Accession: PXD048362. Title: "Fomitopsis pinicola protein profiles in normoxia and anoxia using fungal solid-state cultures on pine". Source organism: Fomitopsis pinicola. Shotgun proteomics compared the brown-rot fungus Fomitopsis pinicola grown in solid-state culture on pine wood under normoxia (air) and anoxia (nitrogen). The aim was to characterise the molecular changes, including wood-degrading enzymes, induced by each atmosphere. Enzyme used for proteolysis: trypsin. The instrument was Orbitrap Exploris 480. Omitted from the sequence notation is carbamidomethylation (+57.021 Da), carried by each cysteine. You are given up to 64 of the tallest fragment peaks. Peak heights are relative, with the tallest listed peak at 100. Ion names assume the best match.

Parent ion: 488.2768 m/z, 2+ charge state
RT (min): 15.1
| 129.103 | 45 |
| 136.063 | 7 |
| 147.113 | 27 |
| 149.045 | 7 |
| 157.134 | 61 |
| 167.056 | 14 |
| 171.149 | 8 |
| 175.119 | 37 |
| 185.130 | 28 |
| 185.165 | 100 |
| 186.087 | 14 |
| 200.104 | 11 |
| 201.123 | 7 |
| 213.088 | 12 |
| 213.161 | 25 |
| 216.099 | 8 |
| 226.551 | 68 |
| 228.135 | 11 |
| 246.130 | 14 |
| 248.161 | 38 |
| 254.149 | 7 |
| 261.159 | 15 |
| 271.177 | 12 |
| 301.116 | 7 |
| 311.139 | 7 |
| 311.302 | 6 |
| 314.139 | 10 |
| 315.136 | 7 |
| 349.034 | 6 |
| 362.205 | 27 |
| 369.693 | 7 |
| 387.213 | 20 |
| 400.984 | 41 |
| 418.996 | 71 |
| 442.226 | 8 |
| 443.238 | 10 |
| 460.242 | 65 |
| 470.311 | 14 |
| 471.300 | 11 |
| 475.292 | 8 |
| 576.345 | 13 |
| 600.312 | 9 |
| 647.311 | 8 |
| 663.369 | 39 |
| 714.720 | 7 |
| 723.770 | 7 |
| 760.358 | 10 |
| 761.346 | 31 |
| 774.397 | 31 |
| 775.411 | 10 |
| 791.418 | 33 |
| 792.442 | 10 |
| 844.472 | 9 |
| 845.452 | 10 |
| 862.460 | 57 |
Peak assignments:
m/z 129.103: y1-H2O
m/z 147.113: y1
m/z 157.134: a2
m/z 185.130: b2
m/z 261.159: y2
m/z 362.205: y3
m/z 387.213: y7-H2O++
m/z 475.292: y4
m/z 576.345: y5
m/z 663.369: y6
m/z 774.397: y7-NH3
m/z 791.418: y7
m/z 845.452: y8-NH3
m/z 862.460: y8
Match: IAQSTLTNK
ID confidence: very high
Modified residues: none | Elemental formula: C41H74N12O15 | Theoretical neutral mass: 974.5397 Da | Mass error: -0.6 ppm | Explained intensity: 35% | Backbone bonds with an ion: 8 of 8 | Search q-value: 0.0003